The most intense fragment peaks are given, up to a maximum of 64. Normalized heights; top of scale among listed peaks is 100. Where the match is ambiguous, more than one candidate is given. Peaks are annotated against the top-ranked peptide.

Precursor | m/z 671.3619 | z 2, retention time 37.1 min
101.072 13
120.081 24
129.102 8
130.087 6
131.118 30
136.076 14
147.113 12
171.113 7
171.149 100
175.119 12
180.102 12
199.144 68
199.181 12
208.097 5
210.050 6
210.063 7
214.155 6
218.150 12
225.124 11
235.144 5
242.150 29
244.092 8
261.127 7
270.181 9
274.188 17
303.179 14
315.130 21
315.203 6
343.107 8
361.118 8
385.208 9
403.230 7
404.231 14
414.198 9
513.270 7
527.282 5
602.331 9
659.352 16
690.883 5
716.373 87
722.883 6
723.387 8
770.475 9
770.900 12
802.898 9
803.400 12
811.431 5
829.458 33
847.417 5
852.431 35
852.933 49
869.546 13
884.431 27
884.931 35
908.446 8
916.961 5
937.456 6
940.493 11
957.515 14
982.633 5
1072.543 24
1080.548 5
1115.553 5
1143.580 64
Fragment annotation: 101.072 is imm Q, 129.102 is y1-H2O+, 130.087 is y1-NH3+, 147.113 is y1+, 171.113 is int. VA, 171.149 is a2+, 199.144 is b2+, 214.155 is int. QI-CO, 218.150 is y2+, 242.150 is int. QI, 244.092 is int. DQ, 270.181 is b3+, 315.130 is int. ADQ, 385.208 is b4+, 404.231 is y3+, 414.198 is int. VADQ, 513.270 is b5+, 602.331 is y5+, 659.352 is y6+, 716.373 is y7+, 829.458 is y8+, 940.493 is y9-NH3+, 957.515 is y9+, 1072.543 is y10+, 1143.580 is y11+
Possible sequences:
* VVADQIGGPTWAK, almost certain
Elemental formula: C61H96N16O18 | Monoisotopic mass: 1340.7089 Da | Precursor error: +0.3 ppm | From protein: dTDP-4-dehydrorhamnose reductase (rfbD, P72621) | Residues: 164-176 | Measured neutral mass: 1340.709 Da

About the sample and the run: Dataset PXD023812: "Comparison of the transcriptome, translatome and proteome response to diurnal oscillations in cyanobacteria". Sampled organism(s): Synechocystis sp. PCC 6803 substr. GT-I. Experimental condition: strain: PCC 6803 substrain GT-I; material: cells; medium: BG-11; setting: turbidostat photobioreactor, artificial day-night light regime, 7% CO2. Digestion was done with trypsin. Instrument = Q Exactive HF; fragmentation = HCD.